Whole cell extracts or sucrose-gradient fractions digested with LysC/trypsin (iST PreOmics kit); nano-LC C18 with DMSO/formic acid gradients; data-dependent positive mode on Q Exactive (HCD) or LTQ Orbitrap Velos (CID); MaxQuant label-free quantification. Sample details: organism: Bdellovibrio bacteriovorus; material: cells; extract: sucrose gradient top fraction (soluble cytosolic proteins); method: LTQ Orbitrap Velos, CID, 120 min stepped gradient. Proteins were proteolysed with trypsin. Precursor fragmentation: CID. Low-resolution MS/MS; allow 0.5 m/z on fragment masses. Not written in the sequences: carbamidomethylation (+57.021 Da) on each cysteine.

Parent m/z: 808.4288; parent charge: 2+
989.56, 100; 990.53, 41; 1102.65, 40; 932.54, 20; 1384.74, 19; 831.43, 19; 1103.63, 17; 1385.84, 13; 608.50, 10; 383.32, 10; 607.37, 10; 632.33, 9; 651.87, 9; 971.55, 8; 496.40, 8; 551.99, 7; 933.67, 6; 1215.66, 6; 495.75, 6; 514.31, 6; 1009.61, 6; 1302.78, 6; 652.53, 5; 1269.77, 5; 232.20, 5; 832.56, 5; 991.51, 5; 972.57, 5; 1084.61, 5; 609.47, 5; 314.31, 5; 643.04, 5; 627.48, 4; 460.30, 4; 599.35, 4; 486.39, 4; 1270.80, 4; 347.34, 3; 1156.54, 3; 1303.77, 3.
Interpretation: AELSLIGTSHFIDGR
Posterior probability: 99%
Mods: none
Calculated mass: 1614.8366 Da
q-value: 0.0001
From protein: 2Fe-2S ferredoxin-type domain-containing protein (Bd1190, Q6MNQ1)
Order not shown by the fragments: A1-L3, S9-H10, G14-R15
Ion assignments:
mz,ion
232.20,y2
314.31,b3
347.34,y3
383.32,b4-H2O
460.30,y4
486.39,a5
496.40,b5-H2O
514.31,b5
551.99,y10++
607.37,y5
608.50,y11++
627.48,b6
643.04,y12-H2O++
651.87,y12++
831.43,y7
832.56,y7 isotope
932.54,y8
933.67,y8 isotope
971.55,y9-H2O
989.56,y9
990.53,y9 isotope
1009.61,b10
1084.61,y10-H2O
1102.65,y10
1103.63,y10 isotope
1156.54,b11
1215.66,y11
1269.77,b12
1270.80,b12 isotope
1302.78,y12
1303.77,y12 isotope
1384.74,b13
1385.84,b13 isotope